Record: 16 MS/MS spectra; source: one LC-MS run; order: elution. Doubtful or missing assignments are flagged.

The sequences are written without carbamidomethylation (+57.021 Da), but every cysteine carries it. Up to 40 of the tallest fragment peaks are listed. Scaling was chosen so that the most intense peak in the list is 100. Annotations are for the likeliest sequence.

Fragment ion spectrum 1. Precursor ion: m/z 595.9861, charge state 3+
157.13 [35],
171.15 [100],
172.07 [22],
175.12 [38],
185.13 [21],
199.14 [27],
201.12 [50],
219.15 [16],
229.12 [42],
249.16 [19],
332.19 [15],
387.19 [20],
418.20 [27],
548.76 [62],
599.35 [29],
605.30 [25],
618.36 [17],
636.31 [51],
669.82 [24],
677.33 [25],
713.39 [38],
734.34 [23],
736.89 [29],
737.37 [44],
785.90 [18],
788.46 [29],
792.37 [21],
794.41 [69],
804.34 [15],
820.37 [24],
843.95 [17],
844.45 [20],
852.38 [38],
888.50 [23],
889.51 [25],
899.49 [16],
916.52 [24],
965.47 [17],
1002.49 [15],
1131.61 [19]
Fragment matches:
m/z 332.19: y_3
m/z 599.35: y_6
m/z 1131.61: y_11
m/z 736.89: y_15++
m/z 794.41: y_16++
m/z 843.95: y_17++
m/z 199.14: b_2
m/z 1002.49: b_10
m/z 201.12: y_2-NH3
m/z 785.90: y_16-NH3++
m/z 171.15: a_2
m/z 844.45: y_17++ isotope
Interpretation: VVDGLGNPIDGKGPINAK and a sodium ion in place of a proton (+21.982 Da), position not fixed by the fragments
P(correct): 40%
Close rivals: none

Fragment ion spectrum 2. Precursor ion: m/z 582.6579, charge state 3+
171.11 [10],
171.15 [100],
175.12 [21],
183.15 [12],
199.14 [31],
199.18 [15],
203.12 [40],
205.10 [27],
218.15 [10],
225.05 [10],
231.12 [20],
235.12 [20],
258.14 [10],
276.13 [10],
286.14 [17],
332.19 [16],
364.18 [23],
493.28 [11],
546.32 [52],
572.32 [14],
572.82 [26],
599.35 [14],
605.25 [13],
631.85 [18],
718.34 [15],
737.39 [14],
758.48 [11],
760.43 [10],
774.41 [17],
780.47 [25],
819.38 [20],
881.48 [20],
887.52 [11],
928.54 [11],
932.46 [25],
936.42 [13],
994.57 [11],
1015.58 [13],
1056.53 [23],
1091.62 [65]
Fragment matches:
m/z 218.15: y_2
m/z 332.19: y_3
m/z 599.35: y_6
m/z 881.48: y_9
m/z 994.57: y_10
m/z 1091.62: y_11
m/z 546.32: y_11++
m/z 631.85: y_13++
m/z 774.41: y_16++
m/z 199.14: b_2
m/z 171.15: a_2
m/z 171.11: int. GL
m/z 286.14: int. DGL
m/z 493.28: int. PID(-18.01)GK
Interpretation: VVDGLGNPID(-18.01)GKGPINAK
P(correct): 40%
Close rivals: none

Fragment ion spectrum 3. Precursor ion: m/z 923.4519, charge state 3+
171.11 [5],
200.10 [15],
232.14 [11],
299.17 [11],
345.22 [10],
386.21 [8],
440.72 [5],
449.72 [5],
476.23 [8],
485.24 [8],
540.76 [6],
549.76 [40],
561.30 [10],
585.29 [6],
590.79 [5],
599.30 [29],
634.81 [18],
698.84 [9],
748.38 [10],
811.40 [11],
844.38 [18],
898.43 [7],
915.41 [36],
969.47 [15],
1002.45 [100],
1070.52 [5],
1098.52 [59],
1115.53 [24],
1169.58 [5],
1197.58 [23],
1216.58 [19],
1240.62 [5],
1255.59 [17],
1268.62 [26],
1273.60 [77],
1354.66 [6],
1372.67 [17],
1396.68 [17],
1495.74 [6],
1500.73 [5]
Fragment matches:
m/z 232.14: y_2
m/z 345.22: y_3
m/z 561.30: y_5
m/z 844.38: y_8
m/z 915.41: y_9
m/z 1002.45: y_10
m/z 1115.53: y_11
m/z 1216.58: y_12
m/z 1273.60: y_13
m/z 1372.67: y_14
m/z 1500.73: y_15
m/z 386.21: b_4
m/z 811.40: b_8
m/z 898.43: b_9
m/z 449.72: b_9++
m/z 969.47: b_10
m/z 485.24: b_10++
m/z 1098.52: b_11
m/z 549.76: b_11++
m/z 1197.58: b_12
m/z 599.30: b_12++
m/z 1268.62: b_13
m/z 634.81: b_13++
m/z 1396.68: b_14
m/z 698.84: b_14++
m/z 1495.74: b_15
m/z 748.38: b_15++
m/z 1255.59: y_13-H2O
m/z 1354.66: y_14-H2O
m/z 440.72: b_9-H2O++
m/z 476.23: b_10-H2O++
m/z 540.76: b_11-H2O++
m/z 1070.52: a_11
m/z 1169.58: a_12
m/z 1240.62: a_13
m/z 171.11: int. VA
m/z 200.10: int. AQ
m/z 299.17: int. VAQ
Interpretation: AASRPVNDSAEVAQVGTISAN(-17.03)GESEIGR
P(correct): 70%
Close rivals: none

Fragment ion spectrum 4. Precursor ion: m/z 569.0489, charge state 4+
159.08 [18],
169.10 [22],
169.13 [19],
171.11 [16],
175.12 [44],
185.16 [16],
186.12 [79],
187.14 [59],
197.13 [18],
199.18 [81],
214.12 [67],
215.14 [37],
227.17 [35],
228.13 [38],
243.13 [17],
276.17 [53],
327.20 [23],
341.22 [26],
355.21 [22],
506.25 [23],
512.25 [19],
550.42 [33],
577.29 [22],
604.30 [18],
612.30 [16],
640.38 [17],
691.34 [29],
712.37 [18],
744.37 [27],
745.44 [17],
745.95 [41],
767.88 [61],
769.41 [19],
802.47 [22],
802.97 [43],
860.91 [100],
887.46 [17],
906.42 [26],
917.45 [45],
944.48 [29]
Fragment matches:
m/z 175.12: y_1
m/z 276.17: y_2
m/z 506.25: y_4
m/z 577.29: y_5
m/z 691.34: y_6
m/z 887.46: y_8
m/z 944.48: y_9
m/z 767.88: y_14++
m/z 512.25: y_14+++
m/z 860.91: y_16++
m/z 917.45: y_17++
m/z 227.17: b_2
m/z 341.22: b_3
m/z 199.18: a_2
m/z 169.13: int. PV-CO
m/z 171.11: int. IG
m/z 186.12: int. KG
m/z 197.13: int. PV
m/z 214.12: int. NV
m/z 228.13: int. LN
m/z 327.20: int. LNV
m/z 612.30: int. PVNATE
Interpretation: ILNVIGEPVDEKGPVNATETR with a sodium ion in place of a proton (+21.982 Da) (unlocalised)
P(correct): 90%
Close rivals: none

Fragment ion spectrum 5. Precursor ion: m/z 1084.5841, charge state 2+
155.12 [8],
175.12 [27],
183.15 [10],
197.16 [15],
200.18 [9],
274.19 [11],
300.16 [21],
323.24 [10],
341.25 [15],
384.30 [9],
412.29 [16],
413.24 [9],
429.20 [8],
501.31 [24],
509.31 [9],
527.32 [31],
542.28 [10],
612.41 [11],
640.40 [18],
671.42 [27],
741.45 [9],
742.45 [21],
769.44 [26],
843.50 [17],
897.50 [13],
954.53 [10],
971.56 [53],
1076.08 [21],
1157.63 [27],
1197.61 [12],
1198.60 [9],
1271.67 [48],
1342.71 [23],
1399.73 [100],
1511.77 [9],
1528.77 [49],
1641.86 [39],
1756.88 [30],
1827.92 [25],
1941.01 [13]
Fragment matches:
m/z 175.12: y_1
m/z 274.19: y_2
m/z 501.31: y_4
m/z 671.42: y_6
m/z 742.45: y_7
m/z 843.50: y_8
m/z 971.56: y_9
m/z 1157.63: y_11
m/z 1271.67: y_12
m/z 1342.71: y_13
m/z 1399.73: y_14
m/z 1528.77: y_15
m/z 1641.86: y_16
m/z 1756.88: y_17
m/z 1827.92: y_18
m/z 1941.01: y_19
m/z 341.25: b_3
m/z 412.29: b_4
m/z 527.32: b_5
m/z 640.40: b_6
m/z 769.44: b_7
m/z 897.50: b_9
m/z 1197.61: b_12
m/z 954.53: y_9-NH3
m/z 323.24: b_3-H2O
m/z 509.31: b_5-H2O
m/z 200.18: a_2
m/z 384.30: a_4
m/z 612.41: a_6
m/z 741.45: a_7
m/z 1076.08: prec-NH3++
m/z 300.16: int. LAD
m/z 413.24: int. LADL
m/z 429.20: int. ADLE
Interpretation: KVLADLEGANADQTAGINIVR
P(correct): 99%
Close rivals: none

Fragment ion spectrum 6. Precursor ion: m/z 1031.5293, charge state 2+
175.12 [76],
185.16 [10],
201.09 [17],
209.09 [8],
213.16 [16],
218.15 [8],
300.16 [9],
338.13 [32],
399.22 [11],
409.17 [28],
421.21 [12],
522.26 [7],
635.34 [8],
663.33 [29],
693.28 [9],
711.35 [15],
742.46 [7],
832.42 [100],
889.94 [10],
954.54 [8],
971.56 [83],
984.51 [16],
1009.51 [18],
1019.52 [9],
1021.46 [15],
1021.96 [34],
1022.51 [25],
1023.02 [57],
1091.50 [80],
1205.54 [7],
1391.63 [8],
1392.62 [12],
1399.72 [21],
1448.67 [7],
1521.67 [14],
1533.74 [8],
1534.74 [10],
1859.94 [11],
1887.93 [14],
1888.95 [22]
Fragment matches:
m/z 175.12: y_1
m/z 742.46: y_7
m/z 971.56: y_9
m/z 1399.72: y_14
m/z 889.94: y_17++
m/z 213.16: b_2
m/z 421.21: b_4
m/z 663.33: b_6
m/z 1091.50: b_11
m/z 1391.63: b_14
m/z 1448.67: b_15
m/z 1887.93: b_19
m/z 954.54: y_9-NH3
m/z 185.16: a_2
m/z 635.34: a_6
m/z 1859.94: a_19
m/z 1022.51: prec-H2O++
m/z 1023.02: prec-NH3++
m/z 300.16: int. LEG
Interpretation: VLADLEGANADQTAGINIVR with a sodium ion in place of a proton (+21.982 Da) (unlocalised)
P(correct): 40%
Close rivals: none

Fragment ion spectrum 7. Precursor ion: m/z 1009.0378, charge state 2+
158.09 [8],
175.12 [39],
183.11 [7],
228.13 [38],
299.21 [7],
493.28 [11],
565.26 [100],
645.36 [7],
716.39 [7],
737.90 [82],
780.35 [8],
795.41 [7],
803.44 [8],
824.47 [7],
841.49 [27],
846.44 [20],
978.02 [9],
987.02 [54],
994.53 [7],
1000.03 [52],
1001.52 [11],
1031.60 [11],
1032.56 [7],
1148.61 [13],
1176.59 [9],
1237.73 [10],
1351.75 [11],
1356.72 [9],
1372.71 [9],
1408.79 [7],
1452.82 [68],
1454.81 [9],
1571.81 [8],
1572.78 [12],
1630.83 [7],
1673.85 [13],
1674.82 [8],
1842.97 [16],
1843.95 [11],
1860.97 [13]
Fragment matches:
m/z 175.12: y_1
m/z 645.36: y_7
m/z 841.49: y_9
m/z 1237.73: y_13
m/z 1351.75: y_15
m/z 1452.82: y_16
m/z 795.41: y_17++
m/z 228.13: b_3
m/z 565.26: b_6
m/z 780.35: b_9
m/z 1176.59: b_13
m/z 1372.71: b_15
m/z 1571.81: b_18
m/z 1842.97: b_21
m/z 158.09: y_1-NH3
m/z 824.47: y_9-NH3
m/z 1572.78: y_17-NH3
m/z 1673.85: y_18-NH3
m/z 1000.03: prec-H2O++
Interpretation: GAVVTDTGGPISVPVGAATLGR and a sodium ion in place of a proton (+21.982 Da), position not fixed by the fragments
P(correct): 40%
Close rivals: none

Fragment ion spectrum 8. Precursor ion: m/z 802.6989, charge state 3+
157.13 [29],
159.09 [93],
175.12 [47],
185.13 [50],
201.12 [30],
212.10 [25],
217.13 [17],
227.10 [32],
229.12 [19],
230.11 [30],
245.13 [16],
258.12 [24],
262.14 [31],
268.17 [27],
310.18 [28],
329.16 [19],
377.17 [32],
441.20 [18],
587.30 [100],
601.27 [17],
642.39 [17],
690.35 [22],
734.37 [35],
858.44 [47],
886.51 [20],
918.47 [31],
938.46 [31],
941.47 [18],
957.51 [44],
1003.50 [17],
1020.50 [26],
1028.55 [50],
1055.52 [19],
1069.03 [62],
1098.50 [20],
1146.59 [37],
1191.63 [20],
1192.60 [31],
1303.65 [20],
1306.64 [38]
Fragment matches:
m/z 262.14: y_2
m/z 377.17: y_3
m/z 587.30: y_5
m/z 734.37: y_6
m/z 938.46: y_8
m/z 1098.50: y_9
m/z 268.17: b_3-H2O
m/z 601.27: b_6-NH3
m/z 441.20: int. PIDD
Interpretation: ATIANM(+15.99)APEYGATCGFFPIDDK at M+1
P(correct): 90%
Close rivals: none

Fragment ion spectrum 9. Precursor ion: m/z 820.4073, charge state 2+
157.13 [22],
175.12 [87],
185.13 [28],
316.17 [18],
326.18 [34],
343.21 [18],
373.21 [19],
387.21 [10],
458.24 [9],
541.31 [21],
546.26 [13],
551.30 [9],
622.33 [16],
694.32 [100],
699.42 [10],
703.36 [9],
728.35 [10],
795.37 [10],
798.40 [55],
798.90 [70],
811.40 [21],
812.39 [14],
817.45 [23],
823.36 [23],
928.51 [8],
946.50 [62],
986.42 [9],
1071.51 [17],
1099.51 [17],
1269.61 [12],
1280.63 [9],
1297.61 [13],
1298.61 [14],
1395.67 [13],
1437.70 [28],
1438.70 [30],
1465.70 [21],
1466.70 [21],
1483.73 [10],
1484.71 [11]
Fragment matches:
m/z 175.12: y_1
m/z 343.21: y_3
m/z 541.31: y_5
m/z 817.45: y_7
m/z 946.50: y_8
m/z 728.35: y_13++
m/z 185.13: b_2
m/z 316.17: b_3
m/z 387.21: b_4
m/z 458.24: b_5
m/z 694.32: b_7
m/z 823.36: b_8
m/z 986.42: b_9
m/z 1099.51: b_10
m/z 1297.61: b_12
m/z 1465.70: b_14
m/z 326.18: y_3-NH3
m/z 157.13: a_2
m/z 795.37: a_8
m/z 1071.51: a_10
m/z 1269.61: a_12
m/z 1437.70: a_14
m/z 811.40: prec-H2O++
m/z 1298.61: b_12 isotope
m/z 1438.70: a_14 isotope
m/z 1466.70: b_14 isotope
Interpretation: ALMAAVDEYIPTPAR with a sodium ion in place of a proton (+21.982 Da); the site is not settled
P(correct): 90%
Close rivals: none

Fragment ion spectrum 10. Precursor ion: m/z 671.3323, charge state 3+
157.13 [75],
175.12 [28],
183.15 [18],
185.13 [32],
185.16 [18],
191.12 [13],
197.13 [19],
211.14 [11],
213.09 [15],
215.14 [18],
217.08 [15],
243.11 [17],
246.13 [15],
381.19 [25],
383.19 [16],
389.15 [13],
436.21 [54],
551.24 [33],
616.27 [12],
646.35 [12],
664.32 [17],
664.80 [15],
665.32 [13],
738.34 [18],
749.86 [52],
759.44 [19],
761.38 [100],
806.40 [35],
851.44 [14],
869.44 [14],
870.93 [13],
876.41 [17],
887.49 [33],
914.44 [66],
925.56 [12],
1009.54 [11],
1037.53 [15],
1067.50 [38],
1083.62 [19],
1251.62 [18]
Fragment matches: none made
Interpretation: not identified

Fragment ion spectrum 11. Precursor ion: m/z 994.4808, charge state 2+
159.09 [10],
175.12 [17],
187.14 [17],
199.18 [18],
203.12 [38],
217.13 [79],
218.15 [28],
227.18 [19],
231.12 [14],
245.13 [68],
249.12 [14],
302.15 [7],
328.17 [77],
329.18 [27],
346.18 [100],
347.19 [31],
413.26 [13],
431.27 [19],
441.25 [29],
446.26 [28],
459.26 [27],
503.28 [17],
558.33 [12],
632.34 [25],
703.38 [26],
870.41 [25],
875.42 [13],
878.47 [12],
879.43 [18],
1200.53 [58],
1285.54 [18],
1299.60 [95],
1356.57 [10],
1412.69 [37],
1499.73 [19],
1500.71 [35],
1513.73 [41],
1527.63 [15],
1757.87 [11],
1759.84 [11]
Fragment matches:
m/z 218.15: y_2
m/z 347.19: y_3
m/z 446.26: y_4
m/z 632.34: y_5
m/z 703.38: y_6
m/z 875.42: y_8
m/z 1200.53: y_12
m/z 1299.60: y_13
m/z 1412.69: y_14
m/z 1513.73: y_15
m/z 1757.87: y_17
m/z 879.43: y_17++
m/z 231.12: b_2
m/z 328.17: b_3
m/z 329.18: y_3-H2O
m/z 870.41: y_17-H2O++
m/z 203.12: a_2
m/z 217.13: int. PF-CO
m/z 245.13: int. PF
m/z 249.12: int. FT
m/z 346.18: int. PFT
m/z 459.26: int. PFTI
m/z 558.33: int. PFTIV
m/z 159.09: imm W
Interpretation: MVPFTIVNGGN(-17.03)GDAWVEAK
P(correct): 40%
Close rivals: MVPFTIVN(-17.03)GGNGDAWVEAK 35%
Same sequence; the site is what is uncertain.

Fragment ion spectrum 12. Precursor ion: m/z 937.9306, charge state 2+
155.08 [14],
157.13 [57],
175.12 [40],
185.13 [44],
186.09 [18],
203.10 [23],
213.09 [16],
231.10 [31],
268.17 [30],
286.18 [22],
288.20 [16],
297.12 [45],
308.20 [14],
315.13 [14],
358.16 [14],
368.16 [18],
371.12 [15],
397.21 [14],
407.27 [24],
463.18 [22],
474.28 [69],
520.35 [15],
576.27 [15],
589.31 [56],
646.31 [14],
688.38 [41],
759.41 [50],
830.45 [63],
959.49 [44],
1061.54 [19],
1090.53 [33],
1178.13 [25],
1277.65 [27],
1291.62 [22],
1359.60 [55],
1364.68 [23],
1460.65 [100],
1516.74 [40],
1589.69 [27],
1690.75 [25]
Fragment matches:
m/z 175.12: y_1
m/z 288.20: y_2
m/z 474.28: y_3
m/z 589.31: y_4
m/z 688.38: y_5
m/z 759.41: y_6
m/z 830.45: y_7
m/z 959.49: y_8
m/z 1090.53: y_9
m/z 1359.60: y_12
m/z 1460.65: y_13
m/z 1589.69: y_14
m/z 1690.75: y_15
m/z 185.13: b_2
m/z 286.18: b_3
m/z 268.17: b_3-H2O
m/z 397.21: b_4-H2O
m/z 157.13: a_2
m/z 203.10: int. TE-CO
m/z 213.09: int. TE-H2O
m/z 231.10: int. TE
m/z 371.12: int. TD(-18.01)GD
Interpretation: ALTETD(-18.01)GDMEAAVDWLR
P(correct): 45%
Close rivals: ALTETDGD(-18.01)MEAAVDWLR 45%
Same sequence; the site is what is uncertain.

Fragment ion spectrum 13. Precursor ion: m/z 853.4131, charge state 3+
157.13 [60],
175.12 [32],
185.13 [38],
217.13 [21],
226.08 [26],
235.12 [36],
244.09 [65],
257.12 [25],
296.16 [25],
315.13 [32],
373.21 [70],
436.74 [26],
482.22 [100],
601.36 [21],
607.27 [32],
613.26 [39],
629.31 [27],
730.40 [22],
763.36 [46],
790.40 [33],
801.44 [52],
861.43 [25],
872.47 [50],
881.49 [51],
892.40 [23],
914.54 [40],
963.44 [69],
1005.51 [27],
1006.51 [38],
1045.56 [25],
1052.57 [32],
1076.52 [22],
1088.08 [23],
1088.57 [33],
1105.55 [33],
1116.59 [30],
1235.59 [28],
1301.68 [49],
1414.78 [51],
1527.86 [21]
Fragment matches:
m/z 790.40: y_8
m/z 861.43: y_9
m/z 1105.55: y_11
m/z 185.13: b_2
m/z 1235.59: y_23-NH3++
m/z 157.13: a_2
Interpretation: ALAQDADLYLLDEPFAGVDAATEK with a sodium ion in place of a proton (+21.982 Da); the site is not settled
P(correct): 40%
Close rivals: none

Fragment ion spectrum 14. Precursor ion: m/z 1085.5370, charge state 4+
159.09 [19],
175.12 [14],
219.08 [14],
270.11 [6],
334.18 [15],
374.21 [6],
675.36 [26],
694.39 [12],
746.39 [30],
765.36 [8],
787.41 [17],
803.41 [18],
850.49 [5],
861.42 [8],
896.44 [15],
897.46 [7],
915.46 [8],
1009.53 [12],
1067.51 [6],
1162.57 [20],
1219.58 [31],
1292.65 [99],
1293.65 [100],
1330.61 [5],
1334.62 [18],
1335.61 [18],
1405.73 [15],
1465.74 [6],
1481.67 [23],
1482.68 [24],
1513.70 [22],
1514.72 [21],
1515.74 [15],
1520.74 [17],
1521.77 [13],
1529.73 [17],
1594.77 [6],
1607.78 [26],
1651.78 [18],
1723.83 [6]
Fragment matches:
m/z 175.12: y_1
m/z 746.39: y_6
m/z 803.41: y_7
m/z 1529.73: y_14
m/z 765.36: y_14++
m/z 1465.74: y_14-CH4SO
m/z 1513.70: y_28-NH3++
m/z 159.09: imm W
Interpretation: AMLEPILVQGIEPGGQLTTTTEVENWPGDTEVQGPDLM(+15.99)VR at M+2
P(correct): 40%
Close rivals: AMLEPILVQGIEPGGQLTTTTEVEN(+0.98)WPGDTEVQGPDLM(+15.99)VR at M+1 10%
A deamidated peptide is hard to tell from a heavier isotope of the unmodified one.

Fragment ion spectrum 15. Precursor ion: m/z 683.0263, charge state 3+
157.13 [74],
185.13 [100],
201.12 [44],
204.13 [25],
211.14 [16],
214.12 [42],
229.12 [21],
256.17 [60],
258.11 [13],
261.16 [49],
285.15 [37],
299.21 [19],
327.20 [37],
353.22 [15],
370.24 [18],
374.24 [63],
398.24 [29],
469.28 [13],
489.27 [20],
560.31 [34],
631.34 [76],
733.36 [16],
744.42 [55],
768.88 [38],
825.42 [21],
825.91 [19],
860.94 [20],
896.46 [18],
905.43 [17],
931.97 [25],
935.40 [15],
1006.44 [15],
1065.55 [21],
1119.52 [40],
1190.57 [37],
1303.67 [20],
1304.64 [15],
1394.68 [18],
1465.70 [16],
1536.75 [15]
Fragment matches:
m/z 204.13: y_2
m/z 261.16: y_3
m/z 374.24: y_4
m/z 489.27: y_5
m/z 560.31: y_6
m/z 631.34: y_7
m/z 744.42: y_8
m/z 1394.68: y_14
m/z 1465.70: y_15
m/z 733.36: y_15++
m/z 1536.75: y_16
m/z 768.88: y_16++
m/z 825.42: y_17++
m/z 860.94: y_18++
m/z 896.46: y_19++
m/z 931.97: y_20++
m/z 185.13: b_2
m/z 256.17: b_3
m/z 327.20: b_4
m/z 398.24: b_5
m/z 905.43: b_10
m/z 1119.52: b_12
m/z 1190.57: b_13
m/z 157.13: a_2
m/z 299.21: a_4
m/z 370.24: a_5
m/z 201.12: int. DL-CO
m/z 214.12: int. AAA
m/z 229.12: int. DL
m/z 258.11: int. AAD
m/z 285.15: int. AAAA
Interpretation: IAAAALAADDVDALLAADLGGK plus a sodium ion in place of a proton (+21.982 Da), site not determined
P(correct): 90%
Close rivals: none

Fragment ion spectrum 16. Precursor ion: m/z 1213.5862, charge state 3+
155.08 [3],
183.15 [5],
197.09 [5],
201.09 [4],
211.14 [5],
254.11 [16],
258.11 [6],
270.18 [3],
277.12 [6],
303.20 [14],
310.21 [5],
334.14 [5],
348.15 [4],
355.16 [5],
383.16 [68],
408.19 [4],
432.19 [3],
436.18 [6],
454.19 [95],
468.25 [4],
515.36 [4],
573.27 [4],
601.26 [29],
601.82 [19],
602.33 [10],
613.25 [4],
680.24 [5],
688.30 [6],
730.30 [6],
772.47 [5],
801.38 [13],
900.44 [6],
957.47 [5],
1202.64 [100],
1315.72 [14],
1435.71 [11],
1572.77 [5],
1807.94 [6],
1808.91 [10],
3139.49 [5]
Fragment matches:
m/z 303.20: y_3
m/z 515.36: y_5
m/z 1202.64: y_11
m/z 1315.72: y_12
m/z 197.09: b_2
m/z 254.11: b_3
m/z 383.16: b_4
m/z 454.19: b_5
m/z 601.26: b_6
m/z 730.30: b_7
m/z 436.18: b_5-H2O
m/z 355.16: a_4
m/z 573.27: a_6
m/z 155.08: int. PG
m/z 183.15: int. PL-CO
m/z 201.09: int. EA
m/z 211.14: int. PL
m/z 258.11: int. EQ
m/z 270.18: int. VLG
m/z 277.12: int. FE
m/z 310.21: int. PLV
m/z 334.14: int. FEG
m/z 348.15: int. EAF
m/z 688.30: int. PGFEEQ
Interpretation: VD(-18.01)GEAFEGGSAEDYPLVLGSNSFIPGFEEQLVGVK
P(correct): 40%
Close rivals: none

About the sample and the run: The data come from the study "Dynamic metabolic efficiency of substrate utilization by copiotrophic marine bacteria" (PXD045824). Species in the dataset: Alteromonas macleodii and Ruegeria pomeroyi DSS-3. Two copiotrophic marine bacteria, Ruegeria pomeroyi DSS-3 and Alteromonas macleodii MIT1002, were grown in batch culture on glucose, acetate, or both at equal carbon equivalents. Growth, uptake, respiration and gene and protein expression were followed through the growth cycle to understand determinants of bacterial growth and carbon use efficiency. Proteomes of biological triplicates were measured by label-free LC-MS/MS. Conditions of this sample: strain: DSS-3; material: cells; medium: acetate. Peptides were produced with trypsin as the protease. Data acquired on Orbitrap Fusion.